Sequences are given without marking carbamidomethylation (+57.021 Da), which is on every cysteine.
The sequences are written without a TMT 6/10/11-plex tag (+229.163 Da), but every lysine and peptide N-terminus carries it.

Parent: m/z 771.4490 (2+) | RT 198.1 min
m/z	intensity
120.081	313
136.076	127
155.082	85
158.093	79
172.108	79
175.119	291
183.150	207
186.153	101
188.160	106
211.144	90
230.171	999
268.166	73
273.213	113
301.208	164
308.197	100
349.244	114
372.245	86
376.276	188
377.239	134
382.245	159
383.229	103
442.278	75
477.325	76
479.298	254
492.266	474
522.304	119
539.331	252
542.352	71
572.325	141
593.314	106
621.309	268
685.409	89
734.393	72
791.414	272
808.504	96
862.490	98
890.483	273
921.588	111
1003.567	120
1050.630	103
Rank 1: FDEIGVLPPIGR (prob. 0.99)
Mods: only the fixed ones
Intensity explained: 71%
Backbone bonds with an ion: 9 of 11
Precursor neutral mass: 1540.883 Da
Specificity: one end was not made by the enzyme
Explained peaks: [(120.081, "Imm-F"), (158.093, "y1-NH3"), (175.119, "y1"), (183.150, "int LP-CO"), (211.144, "int LP"), (230.171, "whole tag"), (268.166, "int PIG"), (308.197, "int LPP"), (349.244, "a1"), (377.239, "b1"), (442.278, "y4"), (492.266, "b2"), (522.304, "y5-NH3"), (539.331, "y5"), (593.314, "a3"), (621.309, "b3"), (734.393, "b4"), (791.414, "b5"), (808.504, "y8"), (862.490, "a6"), (890.483, "b6"), (921.588, "y9"), (1003.567, "b7"), (1050.630, "y10")]

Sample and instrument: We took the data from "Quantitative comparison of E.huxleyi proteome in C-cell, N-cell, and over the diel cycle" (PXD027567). Sample: Emiliania huxleyi. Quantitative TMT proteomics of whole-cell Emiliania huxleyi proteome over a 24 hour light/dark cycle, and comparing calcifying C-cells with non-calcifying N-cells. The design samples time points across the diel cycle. enzyme=trypsin. Mass spectrometer Q Exactive HF, fragmentation HCD.